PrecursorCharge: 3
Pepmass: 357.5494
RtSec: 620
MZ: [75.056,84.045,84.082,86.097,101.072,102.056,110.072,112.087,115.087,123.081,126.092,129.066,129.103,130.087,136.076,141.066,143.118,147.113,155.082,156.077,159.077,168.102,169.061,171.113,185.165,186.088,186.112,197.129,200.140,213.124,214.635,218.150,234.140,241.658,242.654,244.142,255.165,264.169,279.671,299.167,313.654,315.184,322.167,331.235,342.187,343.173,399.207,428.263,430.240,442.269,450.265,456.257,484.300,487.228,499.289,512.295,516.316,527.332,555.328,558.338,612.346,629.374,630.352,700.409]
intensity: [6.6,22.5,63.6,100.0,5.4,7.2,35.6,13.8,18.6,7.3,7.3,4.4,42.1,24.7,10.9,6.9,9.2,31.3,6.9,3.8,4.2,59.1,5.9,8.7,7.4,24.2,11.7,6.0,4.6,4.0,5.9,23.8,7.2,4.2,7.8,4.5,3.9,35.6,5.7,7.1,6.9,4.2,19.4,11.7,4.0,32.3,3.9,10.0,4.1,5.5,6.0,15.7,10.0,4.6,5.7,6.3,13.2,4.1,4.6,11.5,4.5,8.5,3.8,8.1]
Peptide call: GERLVGQIAK
Confidence: 99%
Mods: none
Precursor mass error: +1.8 ppm
Matched intensity: 52%
Cleavages seen: 7 of 9
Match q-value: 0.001
From protein: Chaperone protein DnaK (dnaK, A0A0K2GDF1)
Protein positions: 46-55
Neutral mass: 1069.626 Da
Peak identities: immonium L/I = 86.10; immonium K-17 = 84.08; y1-18 = 129.10; b3 = 343.17; y1 = 147.11; y1-17 = 130.09; y2 = 218.15; immonium E-18 = 84.05; b4 = 456.26; immonium R-17 = 112.09; y5 = 516.32; y3 = 331.24; a4 = 428.26; immonium E = 102.06; b2-18 = 169.06; y5-17 = 499.29; y4-17 = 442.27; immonium Q = 101.07; y2-18 = 200.14; b5 = 555.33; b6 = 612.35; a2 = 159.08; a5 = 527.33

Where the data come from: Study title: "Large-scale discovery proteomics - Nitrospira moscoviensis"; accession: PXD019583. The sample was obtained from Nitrospira moscoviensis. Recorded for this sample: strain: M-1; genome: NZ_CP011801.1; material: cells; medium: NOB mineral salts medium with nitrite; setting: membrane bioreactor, steady state; extract: membrane protein fraction (DDM solubilised). Digestion protease: trypsin. MS instrument: Q Exactive.